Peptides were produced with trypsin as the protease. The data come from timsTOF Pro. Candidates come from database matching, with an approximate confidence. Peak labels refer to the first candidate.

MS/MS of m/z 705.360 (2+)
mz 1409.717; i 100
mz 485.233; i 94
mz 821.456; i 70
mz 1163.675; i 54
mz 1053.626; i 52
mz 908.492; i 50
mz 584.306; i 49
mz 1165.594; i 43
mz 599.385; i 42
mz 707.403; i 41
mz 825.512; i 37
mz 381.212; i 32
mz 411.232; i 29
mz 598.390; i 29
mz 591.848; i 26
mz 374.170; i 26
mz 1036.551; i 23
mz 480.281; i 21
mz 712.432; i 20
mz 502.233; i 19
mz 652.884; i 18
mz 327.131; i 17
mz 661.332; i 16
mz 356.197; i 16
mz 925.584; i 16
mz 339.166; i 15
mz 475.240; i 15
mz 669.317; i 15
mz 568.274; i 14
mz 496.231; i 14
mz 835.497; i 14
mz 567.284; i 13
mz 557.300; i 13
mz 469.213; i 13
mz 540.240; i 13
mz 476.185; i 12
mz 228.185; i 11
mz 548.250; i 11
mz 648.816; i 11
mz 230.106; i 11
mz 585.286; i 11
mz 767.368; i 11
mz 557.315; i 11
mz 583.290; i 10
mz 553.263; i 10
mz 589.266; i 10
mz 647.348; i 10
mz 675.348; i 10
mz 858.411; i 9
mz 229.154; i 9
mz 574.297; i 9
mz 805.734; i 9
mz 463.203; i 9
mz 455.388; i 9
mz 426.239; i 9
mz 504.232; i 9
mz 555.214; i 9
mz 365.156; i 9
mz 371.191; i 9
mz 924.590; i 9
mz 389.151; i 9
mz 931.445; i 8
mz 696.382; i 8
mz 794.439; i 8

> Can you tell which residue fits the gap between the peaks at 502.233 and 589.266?
The residue matching the gap of 87.033 is serine (S), residue mass 87.032.

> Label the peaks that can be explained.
[(1409.717, "precursor"), (821.456, "y7"), (908.492, "y8"), (1165.594, "y10"), (381.212, "y3"), (411.232, "y7²⁺"), (374.170, "b3"), (1036.551, "y9"), (480.281, "y4"), (502.233, "b4"), (648.816, "y11²⁺"), (583.290, "y10²⁺"), (589.266, "b5"), (675.348, "int PMIVFS"), (574.297, "y10-H2O²⁺"), (389.151, "int MEQ")]

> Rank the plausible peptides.
IMEQSPMIVFSK - near certain

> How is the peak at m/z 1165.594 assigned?
Peak m/z 1165.594 -> y10: the last 10 residues (EQSPMIVFSK), charge 1+.

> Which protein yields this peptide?
Monothiol glutaredoxin-7 (GRX7, P38068), residues 94 to 105.

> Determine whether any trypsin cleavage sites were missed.
No.